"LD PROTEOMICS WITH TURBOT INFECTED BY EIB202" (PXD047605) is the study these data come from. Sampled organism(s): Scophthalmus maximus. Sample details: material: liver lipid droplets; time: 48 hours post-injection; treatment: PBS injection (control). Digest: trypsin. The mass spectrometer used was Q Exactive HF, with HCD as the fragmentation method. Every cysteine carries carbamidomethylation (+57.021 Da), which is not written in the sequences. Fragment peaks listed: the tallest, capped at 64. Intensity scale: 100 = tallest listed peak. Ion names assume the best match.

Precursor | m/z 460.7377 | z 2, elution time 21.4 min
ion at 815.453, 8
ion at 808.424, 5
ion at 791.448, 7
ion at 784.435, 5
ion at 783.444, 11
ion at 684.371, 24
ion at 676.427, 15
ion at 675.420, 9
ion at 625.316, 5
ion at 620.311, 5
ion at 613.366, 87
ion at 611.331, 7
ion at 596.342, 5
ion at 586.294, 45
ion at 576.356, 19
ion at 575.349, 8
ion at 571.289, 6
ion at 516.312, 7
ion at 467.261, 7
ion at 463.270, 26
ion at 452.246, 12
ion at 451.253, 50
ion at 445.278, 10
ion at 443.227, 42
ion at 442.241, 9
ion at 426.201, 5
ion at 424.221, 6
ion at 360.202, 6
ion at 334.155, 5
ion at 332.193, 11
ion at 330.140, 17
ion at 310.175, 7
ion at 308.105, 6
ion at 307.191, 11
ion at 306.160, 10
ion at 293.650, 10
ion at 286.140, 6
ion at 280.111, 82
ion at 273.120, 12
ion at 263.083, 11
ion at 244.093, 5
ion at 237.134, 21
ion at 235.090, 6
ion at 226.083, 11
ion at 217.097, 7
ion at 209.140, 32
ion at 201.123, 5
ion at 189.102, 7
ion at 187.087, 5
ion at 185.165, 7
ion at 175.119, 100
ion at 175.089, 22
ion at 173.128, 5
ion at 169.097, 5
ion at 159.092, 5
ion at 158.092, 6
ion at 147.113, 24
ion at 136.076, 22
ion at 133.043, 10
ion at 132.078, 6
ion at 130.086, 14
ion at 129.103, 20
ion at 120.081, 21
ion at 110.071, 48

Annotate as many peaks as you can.
613.366 (y6) | 280.111 (a2) | 147.113 (y1) | 120.081 (immonium F) | 129.103 (y1-H2O) | 130.086 (y1-NH3) | 307.191 (y6(2+)) | 332.193 (y3) | 133.043 (a1) | 445.278 (y4) | 516.312 (y5) | 467.261 (int(PALGQ)) | 308.105 (b2) | 596.342 (y6-NH3)

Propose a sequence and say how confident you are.
CFPALGQK (0.99)

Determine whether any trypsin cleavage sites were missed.
No.

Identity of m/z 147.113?
The ion observed at m/z 147.113 is y1. It represents the last residue (K), charge 1+.

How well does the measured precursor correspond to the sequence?
The m/z should be 460.7366 in theory, so the error is +2.5 ppm.

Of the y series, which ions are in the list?
y1, y3, y4, y5 and y6.